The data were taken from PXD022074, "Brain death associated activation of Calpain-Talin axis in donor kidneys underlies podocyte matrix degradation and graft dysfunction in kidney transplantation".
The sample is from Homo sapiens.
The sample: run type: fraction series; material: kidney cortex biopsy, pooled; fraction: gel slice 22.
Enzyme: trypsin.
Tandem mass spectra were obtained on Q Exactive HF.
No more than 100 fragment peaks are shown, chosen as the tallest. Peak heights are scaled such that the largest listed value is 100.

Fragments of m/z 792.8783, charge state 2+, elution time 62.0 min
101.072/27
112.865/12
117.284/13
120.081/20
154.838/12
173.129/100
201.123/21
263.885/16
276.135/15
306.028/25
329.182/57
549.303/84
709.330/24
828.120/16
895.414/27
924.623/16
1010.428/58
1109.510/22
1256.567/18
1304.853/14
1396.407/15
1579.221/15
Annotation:
| m/z | ion |
|---|---|
| 173.13 | a2 |
| 549.30 | y5 |
| 1010.43 | y8 |
| 329.18 | b3 |
| 101.07 | imm(Q) |
| 895.41 | y7 |
| 709.33 | y6 |
| 1109.51 | y9 |
| 201.12 | b2 |
| 120.08 | imm(F) |
| 1256.57 | y10 |
| 276.14 | int QF |
Rank 1: SIQFVDWC(cam)PTGFK
How sure: confident, 99%
Theoretical neutral mass: 1583.7443 Da
Precursor mass error: -1.4 ppm
Order not fixed by the main ion series: S1-I2, P9-K13